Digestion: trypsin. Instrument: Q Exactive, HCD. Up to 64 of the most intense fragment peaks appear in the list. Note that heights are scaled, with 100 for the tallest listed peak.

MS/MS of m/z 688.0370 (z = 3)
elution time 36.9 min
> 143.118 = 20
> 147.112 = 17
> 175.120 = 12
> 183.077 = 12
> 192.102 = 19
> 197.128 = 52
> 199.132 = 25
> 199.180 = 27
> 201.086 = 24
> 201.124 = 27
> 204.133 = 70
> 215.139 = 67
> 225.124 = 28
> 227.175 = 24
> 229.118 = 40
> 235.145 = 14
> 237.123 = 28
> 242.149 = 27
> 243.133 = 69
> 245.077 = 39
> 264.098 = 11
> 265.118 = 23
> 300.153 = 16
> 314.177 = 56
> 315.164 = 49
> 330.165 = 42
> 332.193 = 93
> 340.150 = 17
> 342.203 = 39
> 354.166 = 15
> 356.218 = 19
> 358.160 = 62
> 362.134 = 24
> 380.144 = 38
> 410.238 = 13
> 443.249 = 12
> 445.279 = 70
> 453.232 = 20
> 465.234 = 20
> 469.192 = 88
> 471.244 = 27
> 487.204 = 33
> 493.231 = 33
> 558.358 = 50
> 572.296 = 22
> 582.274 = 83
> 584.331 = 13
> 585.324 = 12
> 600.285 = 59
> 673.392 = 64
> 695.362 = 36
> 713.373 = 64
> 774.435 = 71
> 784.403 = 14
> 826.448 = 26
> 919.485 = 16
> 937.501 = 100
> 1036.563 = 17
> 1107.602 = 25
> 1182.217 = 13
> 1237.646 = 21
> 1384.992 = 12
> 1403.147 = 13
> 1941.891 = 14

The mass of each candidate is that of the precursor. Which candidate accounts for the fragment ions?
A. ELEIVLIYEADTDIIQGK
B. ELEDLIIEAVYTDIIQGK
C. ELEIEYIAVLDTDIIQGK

ELEDLIIEAVYTDIIQGK, listed as B.

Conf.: 0.99
Annotation: 147.112 is y1; 183.077 is internal EA-H2O; 199.180 is internal LI-CO; 201.086 is internal EA; 201.124 is internal DL-CO; 204.133 is y2; 215.139 is a2; 225.124 is b2-H2O; 227.175 is internal LI; 229.118 is internal DL; 237.123 is internal YT-CO; 242.149 is internal IQ; 243.133 is b2; 245.077 is internal ED; 265.118 is internal YT; 300.153 is internal EAV; 315.164 is y3-NH3; 330.165 is internal TDI; 332.193 is y3; 340.150 is internal LED-H2O; 342.203 is internal DLI; 354.166 is b3-H2O; 356.218 is internal IIE; 358.160 is internal LED; 362.134 is internal YTD-H2O; 380.144 is internal YTD; 443.249 is internal TDII; 445.279 is y4; 469.192 is b4-H2O; 471.244 is internal LEDL; 487.204 is b4; 493.231 is internal YTDI; 558.358 is y5; 582.274 is b5-H2O; 600.285 is b5; 673.392 is y6; 695.362 is b6-H2O; 713.373 is b6; 774.435 is y7; 826.448 is b7; 919.485 is y8-H2O; 937.501 is y8; 1036.563 is y9; 1107.602 is y10